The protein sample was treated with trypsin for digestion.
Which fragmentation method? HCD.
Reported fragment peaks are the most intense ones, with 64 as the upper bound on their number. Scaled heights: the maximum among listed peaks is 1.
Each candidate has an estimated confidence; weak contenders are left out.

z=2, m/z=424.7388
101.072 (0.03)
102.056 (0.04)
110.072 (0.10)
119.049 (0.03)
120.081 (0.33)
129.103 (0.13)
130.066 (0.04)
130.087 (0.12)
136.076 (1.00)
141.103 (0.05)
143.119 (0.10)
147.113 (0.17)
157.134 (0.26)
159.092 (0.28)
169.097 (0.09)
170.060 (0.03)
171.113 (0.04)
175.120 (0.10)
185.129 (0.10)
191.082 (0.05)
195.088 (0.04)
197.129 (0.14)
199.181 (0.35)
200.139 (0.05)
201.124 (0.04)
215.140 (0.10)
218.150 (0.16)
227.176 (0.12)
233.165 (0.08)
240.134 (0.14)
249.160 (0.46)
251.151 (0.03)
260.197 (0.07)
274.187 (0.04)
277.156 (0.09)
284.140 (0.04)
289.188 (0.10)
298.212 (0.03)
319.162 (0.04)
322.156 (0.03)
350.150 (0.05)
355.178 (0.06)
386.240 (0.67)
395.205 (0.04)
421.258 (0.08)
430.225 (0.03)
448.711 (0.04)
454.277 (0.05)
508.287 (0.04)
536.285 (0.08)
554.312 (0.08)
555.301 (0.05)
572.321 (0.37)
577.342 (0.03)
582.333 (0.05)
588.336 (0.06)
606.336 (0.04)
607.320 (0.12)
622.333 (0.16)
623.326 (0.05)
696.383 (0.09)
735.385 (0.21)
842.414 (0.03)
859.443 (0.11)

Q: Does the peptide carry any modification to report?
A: Nope.

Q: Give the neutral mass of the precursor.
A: Result 847.463 Da; calc: (m/z − 1.00728) × 2.

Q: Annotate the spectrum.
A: 147.113 (y1 +K); 218.150 (y2 +A); 289.188 (y3 +A); 386.240 (y4 +P); 572.321 (y5 +W); 735.385 (y6 +Y); 277.156 (b2 +IY); 129.103 (y1-18); 130.087 (y1-17); 200.139 (y2-18); 201.124 (y2-17); 249.160 (a2); 141.103 (internal PA-28); 169.097 (internal PA); 240.134 (internal PAA); 284.140 (internal WP); 322.156 (internal YW-28); 350.150 (internal YW); 355.178 (internal WPA); 136.076 (imm. Y); 159.092 (imm. W)

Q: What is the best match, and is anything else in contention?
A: IYWPAAK
Confidence: 0.99
Runners-up: n/a

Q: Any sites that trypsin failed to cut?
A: Zero missed sites.

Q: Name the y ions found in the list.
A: y1, y2, y3, y4, y5 and y6.